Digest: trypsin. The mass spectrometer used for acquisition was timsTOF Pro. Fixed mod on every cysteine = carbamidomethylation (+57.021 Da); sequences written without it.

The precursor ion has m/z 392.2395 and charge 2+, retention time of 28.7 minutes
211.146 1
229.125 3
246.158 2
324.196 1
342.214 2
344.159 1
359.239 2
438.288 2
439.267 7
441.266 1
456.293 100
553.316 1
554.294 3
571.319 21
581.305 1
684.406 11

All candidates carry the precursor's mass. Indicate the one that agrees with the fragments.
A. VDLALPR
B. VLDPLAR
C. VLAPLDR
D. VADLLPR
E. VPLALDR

B, sequence VLDPLAR. Matched ions (b and y): 2 for A, 5 for B, 2 for C, 1 for D and 1 for E.

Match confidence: almost certain, 99%
Peak identities: [(211.146, "int(PL)"), (246.158, "y2"), (342.214, "y3-NH3"), (359.239, "y3"), (439.267, "y4-NH3"), (456.293, "y4"), (553.316, "y5-H2O"), (554.294, "y5-NH3"), (571.319, "y5"), (684.406, "y6")]